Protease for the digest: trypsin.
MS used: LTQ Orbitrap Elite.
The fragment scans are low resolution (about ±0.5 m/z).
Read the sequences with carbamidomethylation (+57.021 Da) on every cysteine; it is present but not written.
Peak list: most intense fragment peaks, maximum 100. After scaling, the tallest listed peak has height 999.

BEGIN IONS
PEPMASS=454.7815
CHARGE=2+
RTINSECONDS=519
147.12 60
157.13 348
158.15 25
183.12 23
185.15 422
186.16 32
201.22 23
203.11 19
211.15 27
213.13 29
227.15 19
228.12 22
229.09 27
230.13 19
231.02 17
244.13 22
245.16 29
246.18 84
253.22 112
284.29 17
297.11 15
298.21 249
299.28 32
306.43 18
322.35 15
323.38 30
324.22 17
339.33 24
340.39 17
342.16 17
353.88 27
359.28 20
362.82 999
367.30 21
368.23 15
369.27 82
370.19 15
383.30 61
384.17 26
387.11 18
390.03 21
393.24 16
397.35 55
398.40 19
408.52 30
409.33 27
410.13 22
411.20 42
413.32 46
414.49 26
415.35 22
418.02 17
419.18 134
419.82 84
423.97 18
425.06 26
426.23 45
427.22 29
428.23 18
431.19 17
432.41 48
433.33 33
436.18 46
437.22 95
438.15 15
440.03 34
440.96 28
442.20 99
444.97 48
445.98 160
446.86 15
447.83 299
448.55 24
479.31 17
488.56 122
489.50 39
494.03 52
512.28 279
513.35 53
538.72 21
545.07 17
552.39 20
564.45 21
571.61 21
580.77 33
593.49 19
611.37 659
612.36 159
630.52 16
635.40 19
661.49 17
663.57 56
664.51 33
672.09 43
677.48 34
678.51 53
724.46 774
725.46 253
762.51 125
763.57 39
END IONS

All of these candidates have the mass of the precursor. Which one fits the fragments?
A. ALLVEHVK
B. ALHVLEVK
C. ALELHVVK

ALLVEHVK, choice A.

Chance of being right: 0.99
Interpreted peaks: {"147.12": "y1 +K", "246.18": "y2 +V", "383.30": "y3 +H", "512.28": "y4 +E", "611.37": "y5 +V", "724.46": "y6 +L", "362.82": "y6²⁺", "419.18": "y7²⁺ +L", "185.15": "b2 +AL", "298.21": "b3 +L", "397.35": "b4 +V", "762.51": "b7 +EHV", "157.13": "a2", "369.27": "a4", "445.98": "prec-H2O²⁺", "398.40": "b4 iso1", "513.35": "y4 iso1", "612.36": "y5 iso1", "725.46": "y6 iso1", "763.57": "b7 iso1"}